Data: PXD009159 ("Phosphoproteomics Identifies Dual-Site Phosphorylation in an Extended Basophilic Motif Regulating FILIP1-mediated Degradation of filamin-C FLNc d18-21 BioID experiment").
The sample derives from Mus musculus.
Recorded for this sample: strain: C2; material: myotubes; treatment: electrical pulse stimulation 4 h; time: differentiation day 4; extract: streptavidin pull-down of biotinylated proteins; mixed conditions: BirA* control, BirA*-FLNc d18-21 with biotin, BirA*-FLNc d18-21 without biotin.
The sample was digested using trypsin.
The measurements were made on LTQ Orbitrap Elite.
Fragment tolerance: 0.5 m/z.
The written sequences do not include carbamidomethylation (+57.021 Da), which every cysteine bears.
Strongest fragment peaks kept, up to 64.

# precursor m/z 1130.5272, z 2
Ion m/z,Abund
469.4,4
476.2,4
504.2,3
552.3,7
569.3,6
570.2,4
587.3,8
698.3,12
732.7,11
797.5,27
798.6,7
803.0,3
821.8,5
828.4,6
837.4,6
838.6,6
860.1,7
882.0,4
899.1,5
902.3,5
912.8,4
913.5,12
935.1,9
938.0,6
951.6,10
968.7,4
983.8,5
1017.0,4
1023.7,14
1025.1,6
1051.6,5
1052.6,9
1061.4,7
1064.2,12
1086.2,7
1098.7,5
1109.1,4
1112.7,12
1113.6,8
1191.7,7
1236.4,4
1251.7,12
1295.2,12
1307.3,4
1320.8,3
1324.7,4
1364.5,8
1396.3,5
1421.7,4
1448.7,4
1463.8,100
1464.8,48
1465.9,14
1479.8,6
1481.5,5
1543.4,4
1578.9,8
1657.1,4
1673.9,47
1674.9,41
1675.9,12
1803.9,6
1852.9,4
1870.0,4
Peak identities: 504.2 (y4), 1051.6 (y9), 1251.7 (y11 +SL), 1463.8 (y13 +PD), 732.7 (y13++), 1673.9 (y15 +PI), 837.4 (y15++), 587.3 (b5), 797.5 (b7 +PI), 1324.7 (b12), 1870.0 (b17), 569.3 (b5-H2O), 1191.7 (b11-H2O), 1421.7 (b13-H2O), 1852.9 (b17-NH3), 798.6 (b7 13C), 1464.8 (y13 13C), 1674.9 (y15 13C)
Rank 1: SQELEPIPDSLDDSETISER
Confidence in the match: 0.90
Alternative assignments: none found
Elemental formula: C93H150N24O41
Calculated monoisotopic mass: 2259.0390 Da
Backbone bonds with an ion: 7 of 19
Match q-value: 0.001
Source protein: Transcription termination factor 1 (Ttf1, Q62187)
Neutral mass: 2259.040 Da
Order not fixed by the main ion series: S1-E5, P6-I7, P8-D9, S10-L11, D13-T16, S18-R20